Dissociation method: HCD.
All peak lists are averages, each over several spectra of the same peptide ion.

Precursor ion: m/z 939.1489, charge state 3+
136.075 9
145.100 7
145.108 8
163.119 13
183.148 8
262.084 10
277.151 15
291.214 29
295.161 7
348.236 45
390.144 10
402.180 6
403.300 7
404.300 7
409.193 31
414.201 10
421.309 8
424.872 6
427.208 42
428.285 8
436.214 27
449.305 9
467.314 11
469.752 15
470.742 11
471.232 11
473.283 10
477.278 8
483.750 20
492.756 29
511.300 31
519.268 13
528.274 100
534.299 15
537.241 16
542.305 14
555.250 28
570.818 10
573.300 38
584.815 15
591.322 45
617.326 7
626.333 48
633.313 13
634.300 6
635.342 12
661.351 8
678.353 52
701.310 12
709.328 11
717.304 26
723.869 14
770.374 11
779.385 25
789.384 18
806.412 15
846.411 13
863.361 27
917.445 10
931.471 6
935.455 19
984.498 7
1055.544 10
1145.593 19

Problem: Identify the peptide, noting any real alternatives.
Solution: (+144.10)-SQLC(+57.02)HTLAITC(+57.02)QLPIEQSGGEGK(+144.10)
Chance of being right: 0.99

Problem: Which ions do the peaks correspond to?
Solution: 145.108 [tag ion], 262.084 [TC(+57.02) internal], 291.214 [y1], 348.236 [y2], 390.144 [TC(+57.02)Q internal], 402.180 [QLC(+57.02) internal], 427.208 [b6-H2O++], 436.214 [b6++], 473.283 [b3], 477.278 [y3], 483.750 [b7-H2O++], 492.756 [b7++], 519.268 [b8-H2O++], 528.274 [b8++], 534.299 [y4], 573.300 [y10++], 584.815 [b9++], 591.322 [y5], 626.333 [b10-H2O++], 633.313 [b4], 635.342 [b10++], 678.353 [y6], 770.374 [b5], 779.385 [b12++], 789.384 [y7-NH3], 806.412 [y7], 917.445 [y8-H2O], 935.455 [y8], 984.498 [b7], 1055.544 [b8], 1145.593 [y10]

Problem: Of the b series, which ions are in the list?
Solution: b3, b4, b5, b6, b7, b8, b9, b10 and b12.

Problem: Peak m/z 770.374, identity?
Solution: You are looking at b5 at m/z 770.374, which corresponds to the first 5 residues (SQLCH), charge 1+.

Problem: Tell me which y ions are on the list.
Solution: y1, y2, y3, y4, y5, y6, y7, y8 and y10.